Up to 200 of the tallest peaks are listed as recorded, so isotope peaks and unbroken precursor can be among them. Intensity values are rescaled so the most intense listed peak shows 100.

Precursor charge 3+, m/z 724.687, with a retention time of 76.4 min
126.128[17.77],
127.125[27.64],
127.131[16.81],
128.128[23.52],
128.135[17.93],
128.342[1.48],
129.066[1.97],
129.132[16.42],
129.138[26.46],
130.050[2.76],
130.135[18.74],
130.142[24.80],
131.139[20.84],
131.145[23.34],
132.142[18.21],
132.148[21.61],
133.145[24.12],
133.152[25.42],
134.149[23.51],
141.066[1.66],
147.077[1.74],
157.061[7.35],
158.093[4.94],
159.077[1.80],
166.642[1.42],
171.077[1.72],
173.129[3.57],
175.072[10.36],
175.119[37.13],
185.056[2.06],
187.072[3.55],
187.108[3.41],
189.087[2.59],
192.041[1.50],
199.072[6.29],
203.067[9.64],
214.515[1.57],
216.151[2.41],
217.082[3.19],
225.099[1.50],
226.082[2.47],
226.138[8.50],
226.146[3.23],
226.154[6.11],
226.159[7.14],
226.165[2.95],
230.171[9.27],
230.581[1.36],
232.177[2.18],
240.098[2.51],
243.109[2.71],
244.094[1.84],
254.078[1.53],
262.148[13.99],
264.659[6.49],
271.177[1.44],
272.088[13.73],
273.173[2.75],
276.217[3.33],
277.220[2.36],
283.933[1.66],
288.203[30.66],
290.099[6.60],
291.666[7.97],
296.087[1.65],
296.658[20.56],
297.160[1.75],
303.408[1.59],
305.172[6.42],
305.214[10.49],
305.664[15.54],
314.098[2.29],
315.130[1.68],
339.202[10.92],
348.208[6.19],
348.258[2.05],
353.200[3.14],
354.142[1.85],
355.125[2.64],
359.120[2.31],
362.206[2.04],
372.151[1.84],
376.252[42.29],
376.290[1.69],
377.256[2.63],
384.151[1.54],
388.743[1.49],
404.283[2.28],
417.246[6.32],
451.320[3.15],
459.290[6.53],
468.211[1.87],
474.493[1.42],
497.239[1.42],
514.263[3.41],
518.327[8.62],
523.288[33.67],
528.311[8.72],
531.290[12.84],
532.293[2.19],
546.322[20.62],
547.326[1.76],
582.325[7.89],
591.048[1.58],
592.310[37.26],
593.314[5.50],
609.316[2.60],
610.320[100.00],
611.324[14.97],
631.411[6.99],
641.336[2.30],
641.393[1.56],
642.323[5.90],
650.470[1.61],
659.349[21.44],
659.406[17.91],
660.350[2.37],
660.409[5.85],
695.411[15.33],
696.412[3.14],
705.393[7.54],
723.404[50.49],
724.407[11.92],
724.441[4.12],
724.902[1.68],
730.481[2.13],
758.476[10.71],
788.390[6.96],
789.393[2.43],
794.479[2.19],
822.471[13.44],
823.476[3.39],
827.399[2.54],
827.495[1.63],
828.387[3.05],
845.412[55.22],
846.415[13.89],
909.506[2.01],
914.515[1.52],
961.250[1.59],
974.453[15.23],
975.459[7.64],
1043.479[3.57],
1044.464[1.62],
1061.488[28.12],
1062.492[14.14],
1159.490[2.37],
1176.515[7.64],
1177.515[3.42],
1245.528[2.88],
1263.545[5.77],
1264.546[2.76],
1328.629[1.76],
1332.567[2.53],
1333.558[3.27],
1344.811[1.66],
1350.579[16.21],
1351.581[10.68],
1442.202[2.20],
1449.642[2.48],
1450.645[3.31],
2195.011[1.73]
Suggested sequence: [+304.2071]-AM[+15.9949]SLVSSDSEGEQNELR (prob. 99%)
Modifications: a TMTpro tag on the N-terminus and oxidation on M2
Formula: C81[13C]7H147N23[15N]2O36S
Calculated mass: 2171.0337 Da
Share of listed intensity explained: 77%
Bonds covered: 16 of 16
Protein: Inositol 1,4,5-trisphosphate-gated calcium channel ITPR1 (Itpr1, P29994)
Protein's organism: Rattus norvegicus
Residues the ladder does not order: none
Marked peaks:
- reporter, 126.128
- reporter, 127.125
- reporter, 127.131
- reporter, 128.128
- reporter, 128.135
- reporter, 129.132
- reporter, 129.138
- reporter, 130.135
- reporter, 130.142
- reporter, 131.139
- reporter, 131.145
- reporter, 132.142
- reporter, 132.148
- reporter, 133.145
- reporter, 133.152
- reporter, 134.149
- internal SS-CO, 147.077
- internal SS-H2O, 157.061
- y1-NH3, 158.093
- internal EG-CO, 159.077
- internal SS, 175.072
- y1, 175.119
- internal SD-H2O, 185.056
- internal EG, 187.072
- internal VS, 187.108
- internal SE-CO, 189.087
- internal SE-H2O, 199.072
- internal SD, 203.067
- internal SE, 217.082
- internal NE-H2O, 226.082
- internal QN, 243.109
- internal NE, 244.094
- y2-NH3, 271.177
- internal SSD-H2O, 272.088
- y2, 288.203
- internal SSD, 290.099
- whole tag, 305.214
- internal GEQ, 315.130
- a1, 348.258
- internal EQN-H2O, 354.142
- internal EQN, 372.151
- b1, 376.252
- b1 13C, 377.256
- y3, 417.246
- b2-CH4SO, 459.290
- y4-NH3, 514.263
- b2, 523.288
- y4, 531.290
- y4 13C, 532.293
- b3-CH4SO, 546.322
- b3-CH4SO 13C, 547.326
- a3, 582.325
- b3-H2O, 592.310
- b3-H2O 13C, 593.314
- b3, 610.320
- b3 13C, 611.324
- y5-H2O, 641.336
- y5-NH3, 642.323
- y5, 659.349
- b4-CH4SO, 659.406
- y5 13C, 660.350
- b4-CH4SO 13C, 660.409
- b4-H2O, 705.393
- b5-CH4SO, 758.476
- y6, 788.390
- y6 13C, 789.393
- a5, 794.479
- b5, 822.471
- b5 13C, 823.476
- y7-H2O, 827.399
- y7-NH3, 828.387
- y7, 845.412
- y7 13C, 846.415
- b6, 909.506
- y8, 974.453
- y8 13C, 975.459
- y9-H2O, 1043.479
- y9-NH3, 1044.464
- y9, 1061.488
- y9 13C, 1062.492
- y10-NH3, 1159.490
- y10, 1176.515
- y10 13C, 1177.515
- y11-H2O, 1245.528
- y11, 1263.545
- y11 13C, 1264.546
- y12-H2O, 1332.567
- y12-NH3, 1333.558
- y12, 1350.579
- y12 13C, 1351.581
- y13, 1449.642
- y13 13C, 1450.645

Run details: The sample material stems from Rattus norvegicus. Sample conditions: material: whole brain. The peptides come from proteins digested with trypsin. Acquired on Orbitrap Fusion with HCD.